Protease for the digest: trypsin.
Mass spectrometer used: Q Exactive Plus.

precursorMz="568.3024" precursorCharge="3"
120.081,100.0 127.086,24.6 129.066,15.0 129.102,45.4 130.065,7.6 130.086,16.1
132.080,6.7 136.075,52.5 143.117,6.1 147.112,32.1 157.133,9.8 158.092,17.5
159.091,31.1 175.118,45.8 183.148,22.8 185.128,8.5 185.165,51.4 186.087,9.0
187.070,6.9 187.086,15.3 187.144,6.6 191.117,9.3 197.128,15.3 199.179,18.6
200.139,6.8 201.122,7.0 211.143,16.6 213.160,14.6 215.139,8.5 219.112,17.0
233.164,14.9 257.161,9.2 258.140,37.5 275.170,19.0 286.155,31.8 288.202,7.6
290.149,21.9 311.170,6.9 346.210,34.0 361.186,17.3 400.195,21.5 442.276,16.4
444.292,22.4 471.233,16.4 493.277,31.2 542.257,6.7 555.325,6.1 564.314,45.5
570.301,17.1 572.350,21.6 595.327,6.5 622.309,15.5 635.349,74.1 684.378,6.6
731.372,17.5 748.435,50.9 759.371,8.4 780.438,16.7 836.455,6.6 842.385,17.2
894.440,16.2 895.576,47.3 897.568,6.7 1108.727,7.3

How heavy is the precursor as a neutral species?
Take the m/z, subtract 1.00728, multiply what remains by 3, and you get 1701.885 Da.

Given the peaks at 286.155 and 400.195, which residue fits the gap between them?
The observed gap, 114.040, agrees with the residue mass of asparagine (N), 114.043.

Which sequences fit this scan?
VWNAADGQLLAAFAQK [very high]

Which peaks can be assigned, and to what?
imm(F) 120.081 | y1-H2O 129.102 | y1-NH3 130.086 | y1 147.112 | internal-LA-CO 157.133 | internal-NA-CO 158.092 | imm(W) 159.091 | internal-LA 185.128 | internal-NA 186.087 | internal-AD 187.070 | internal-AF-CO 191.117 | internal-AF 219.112 | y2-H2O 257.161 | y2 275.170 | b2 286.155 | internal-AAF 290.149 | y3 346.210 | internal-AAFA 361.186 | b3 400.195 | b4 471.233 | y4 493.277 | y5 564.314 | y6 635.349 | y7 748.435 | b8 842.385

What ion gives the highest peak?
Peak at m/z 120.081, assigned imm(F): the immonium ion of phenylalanine.

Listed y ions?
y1, y2, y3, y4, y5, y6 and y7.

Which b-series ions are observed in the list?
b2, b3, b4 and b8.